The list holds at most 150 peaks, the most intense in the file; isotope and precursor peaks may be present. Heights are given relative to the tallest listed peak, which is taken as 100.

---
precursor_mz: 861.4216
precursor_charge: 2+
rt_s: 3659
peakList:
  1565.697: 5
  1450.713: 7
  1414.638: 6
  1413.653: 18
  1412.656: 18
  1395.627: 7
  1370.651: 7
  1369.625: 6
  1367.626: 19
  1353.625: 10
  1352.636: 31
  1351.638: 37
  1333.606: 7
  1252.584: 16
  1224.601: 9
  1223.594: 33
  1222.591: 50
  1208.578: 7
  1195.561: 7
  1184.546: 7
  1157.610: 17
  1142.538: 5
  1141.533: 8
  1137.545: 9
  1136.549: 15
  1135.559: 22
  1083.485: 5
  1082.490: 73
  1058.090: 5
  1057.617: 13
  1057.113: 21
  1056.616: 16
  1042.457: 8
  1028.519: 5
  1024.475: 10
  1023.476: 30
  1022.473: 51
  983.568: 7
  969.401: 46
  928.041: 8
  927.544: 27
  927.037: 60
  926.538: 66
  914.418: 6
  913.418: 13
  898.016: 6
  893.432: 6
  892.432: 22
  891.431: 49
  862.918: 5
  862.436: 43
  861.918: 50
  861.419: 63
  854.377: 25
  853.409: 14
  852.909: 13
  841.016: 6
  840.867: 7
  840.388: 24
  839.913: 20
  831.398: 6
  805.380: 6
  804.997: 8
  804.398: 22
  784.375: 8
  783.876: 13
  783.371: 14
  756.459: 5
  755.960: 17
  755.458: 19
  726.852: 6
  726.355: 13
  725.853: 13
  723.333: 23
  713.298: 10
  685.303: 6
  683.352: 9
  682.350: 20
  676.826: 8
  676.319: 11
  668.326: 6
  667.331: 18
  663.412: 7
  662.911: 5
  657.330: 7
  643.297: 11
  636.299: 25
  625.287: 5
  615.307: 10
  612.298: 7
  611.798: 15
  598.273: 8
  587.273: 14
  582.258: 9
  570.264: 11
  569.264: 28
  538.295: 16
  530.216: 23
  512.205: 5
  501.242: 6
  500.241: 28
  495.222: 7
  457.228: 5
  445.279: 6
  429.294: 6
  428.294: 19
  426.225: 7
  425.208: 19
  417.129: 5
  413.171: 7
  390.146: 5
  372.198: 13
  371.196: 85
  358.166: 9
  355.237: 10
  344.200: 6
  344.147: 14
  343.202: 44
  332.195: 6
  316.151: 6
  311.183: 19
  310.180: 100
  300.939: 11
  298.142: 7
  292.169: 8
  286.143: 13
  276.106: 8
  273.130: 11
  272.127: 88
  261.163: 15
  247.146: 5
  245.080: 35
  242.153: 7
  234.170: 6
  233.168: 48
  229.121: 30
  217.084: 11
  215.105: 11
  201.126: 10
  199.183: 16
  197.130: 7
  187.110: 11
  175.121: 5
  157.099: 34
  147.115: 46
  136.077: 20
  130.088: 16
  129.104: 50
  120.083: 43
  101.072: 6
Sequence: [Carbamyl]-LDVESLMSHELDYK, 90%
Mods: carbamylation on the N-terminus; Calculated monoisotopic mass: 1720.7978 Da; Bonds covered: 13 of 13; Protein match: Zinc-dependent alcohol dehydrogenase family protein (KII88_01880, A0AB35FY11); Organism: Leuconostoc gelidum; Neutral mass: 1720.829 Da; Order not shown by the fragments: none
Fragment assignments:
| m/z | ion |
|---|---|
| 129.104 | a1 |
| 130.088 | y1-NH3 |
| 136.077 | immonium Y |
| 147.115 | y1 |
| 157.099 | b1 |
| 187.110 | internal DV-CO |
| 201.126 | internal SL |
| 215.105 | internal DV |
| 217.084 | internal ES |
| 229.121 | internal VE |
| 272.127 | b2 |
| 273.130 | b2 iso1 |
| 292.169 | y2-H2O |
| 310.180 | y2 |
| 311.183 | y2 iso1 |
| 343.202 | a3 |
| 344.147 | internal DVE |
| 358.166 | internal ELD |
| 371.196 | b3 |
| 372.198 | b3 iso1 |
| 425.208 | y3 |
| 495.222 | internal HELD |
| 500.241 | b4 |
| 501.242 | b4 iso1 |
| 538.295 | y4 |
| 569.264 | b5-H2O |
| 570.264 | b5-H2O iso1 |
| 587.273 | b5 |
| 611.798 | y10^2 |
| 612.298 | y10^2 iso1 |
| 667.331 | y5 |
| 676.319 | y11^2 |
| 676.826 | y11^2 iso1 |
| 682.350 | b6-H2O |
| 683.352 | b6-H2O iso1 |
| 725.853 | y12^2 |
| 726.355 | y12^2 iso1 |
| 726.852 | y12^2 iso2 |
| 783.371 | y13^2 |
| 783.876 | y13^2 iso1 |
| 784.375 | y13^2 iso2 |
| 804.398 | y6 |
| 831.398 | b7 |
| 852.909 | prec-NH3^2 |
| 853.409 | prec-NH3^2 iso1 |
| 861.419 | prec^2 |
| 861.918 | prec^2 iso1 |
| 891.431 | y7 |
| 892.432 | y7 iso1 |
| 893.432 | y7 iso2 |
| 1022.473 | y8 |
| 1023.476 | y8 iso1 |
| 1024.475 | y8 iso2 |
| 1135.559 | y9 |
| 1184.546 | b10 |
| 1222.591 | y10 |
| 1223.594 | y10 iso1 |
| 1224.601 | y10 iso2 |
| 1351.638 | y11 |
| 1352.636 | y11 iso1 |
| 1412.656 | b12 |
| 1413.653 | b12 iso1 |
| 1450.713 | y12 |

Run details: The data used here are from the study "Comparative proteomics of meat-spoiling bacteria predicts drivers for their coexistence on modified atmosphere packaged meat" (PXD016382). Sample details: material: bacterial cells; medium: meat simulation medium; time: exponential growth phase. Protease for the digest: trypsin. MS2 spectra: HCD, acquired on Q Exactive HF-X.